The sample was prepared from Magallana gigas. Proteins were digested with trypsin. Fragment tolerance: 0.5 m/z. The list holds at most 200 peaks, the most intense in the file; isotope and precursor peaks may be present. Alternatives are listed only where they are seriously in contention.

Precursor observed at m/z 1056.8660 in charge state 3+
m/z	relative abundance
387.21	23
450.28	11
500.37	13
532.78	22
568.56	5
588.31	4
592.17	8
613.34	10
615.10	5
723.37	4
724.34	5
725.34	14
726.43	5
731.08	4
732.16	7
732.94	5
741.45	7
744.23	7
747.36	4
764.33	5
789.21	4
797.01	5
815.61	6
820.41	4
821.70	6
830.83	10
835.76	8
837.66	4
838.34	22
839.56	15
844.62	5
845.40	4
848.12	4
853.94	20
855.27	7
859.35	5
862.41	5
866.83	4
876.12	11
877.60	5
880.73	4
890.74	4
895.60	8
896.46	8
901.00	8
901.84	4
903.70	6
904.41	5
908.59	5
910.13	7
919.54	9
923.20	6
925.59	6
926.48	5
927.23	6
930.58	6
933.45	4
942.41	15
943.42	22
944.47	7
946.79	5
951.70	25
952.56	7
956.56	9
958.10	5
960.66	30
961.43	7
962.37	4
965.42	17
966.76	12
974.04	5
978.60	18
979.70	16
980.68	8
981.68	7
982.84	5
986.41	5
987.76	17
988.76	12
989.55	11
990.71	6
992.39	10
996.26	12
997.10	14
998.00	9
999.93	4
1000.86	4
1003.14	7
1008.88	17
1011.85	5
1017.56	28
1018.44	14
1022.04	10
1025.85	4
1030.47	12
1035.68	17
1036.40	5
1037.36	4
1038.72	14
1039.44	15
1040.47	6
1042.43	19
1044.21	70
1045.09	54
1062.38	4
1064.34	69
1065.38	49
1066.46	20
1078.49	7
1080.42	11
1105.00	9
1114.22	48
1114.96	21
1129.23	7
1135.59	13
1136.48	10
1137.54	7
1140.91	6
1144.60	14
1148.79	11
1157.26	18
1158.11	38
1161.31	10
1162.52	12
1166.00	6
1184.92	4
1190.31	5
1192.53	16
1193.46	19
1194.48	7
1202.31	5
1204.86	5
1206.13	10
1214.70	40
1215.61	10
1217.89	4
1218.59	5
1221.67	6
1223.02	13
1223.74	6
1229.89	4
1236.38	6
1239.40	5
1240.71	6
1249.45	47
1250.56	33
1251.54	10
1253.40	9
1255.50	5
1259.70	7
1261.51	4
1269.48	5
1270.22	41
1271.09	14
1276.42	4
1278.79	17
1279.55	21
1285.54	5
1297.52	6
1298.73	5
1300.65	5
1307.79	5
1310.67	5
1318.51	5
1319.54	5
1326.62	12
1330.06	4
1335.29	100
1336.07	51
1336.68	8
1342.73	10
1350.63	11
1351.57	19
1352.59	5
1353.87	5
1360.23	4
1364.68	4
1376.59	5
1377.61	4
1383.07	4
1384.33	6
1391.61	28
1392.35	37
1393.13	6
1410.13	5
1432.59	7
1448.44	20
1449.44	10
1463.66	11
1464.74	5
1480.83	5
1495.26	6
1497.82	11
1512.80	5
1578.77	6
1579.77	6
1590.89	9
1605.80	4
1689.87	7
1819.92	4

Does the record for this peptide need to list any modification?
Yes, the peptide has carbamidomethylation on C1 and carbamidomethylation on C24.

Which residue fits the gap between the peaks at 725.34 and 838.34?
Delta = 113.00; match: leucine or isoleucine (L/I) (residue mass 113.08).

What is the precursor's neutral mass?
It is 3167.576 Da, since (m/z − 1.00728) × 3 gives that value.

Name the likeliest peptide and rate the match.
1. C[Carbamidomethyl]LLILQNSPSIHTLDLTGGAPELC[Carbamidomethyl]DQFR [confident, 99%]

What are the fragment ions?
y24++	1335.29
b20-H2O++	1044.21
y8	1064.34
y8 13C	1065.38
y20++	1114.22
y11	1249.45
y22++	1214.70
y11 13C	1250.56
b17++	960.66
y25++	1391.61
b19++	1017.56
b3	387.21
y8++	532.78
y6	838.34
y26++	1448.44
b22-H2O++ or y21++	1157.26
y17++	965.42
y23++	1278.79
y10	1192.53
b8	942.41
b9	1039.44
y5	725.34
b23++	1223.02
y9	1135.59
b4	500.37
y3	450.28
y12	1350.63
y13	1463.66
b27++	1497.82
y18++	1022.04
y9 13C	1136.48
b5	613.34
b14	1590.89
b6	741.45
b9 13C	1040.47
y14	1578.77
y14 13C	1579.77
y5 13C	726.43
b12	1376.59
y13 13C	1464.74
b12 13C	1377.61

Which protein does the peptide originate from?
Uncharacterized protein (CGI_10003461, K1R0F9), residues 194 to 221; number of other genes with the same peptide: 2.

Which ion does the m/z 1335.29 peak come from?
Ion y24++ is the peak at m/z 1335.29: the last 24 residues (LQNSPSIHTLDLTGGAPELCDQFR), charge 2+.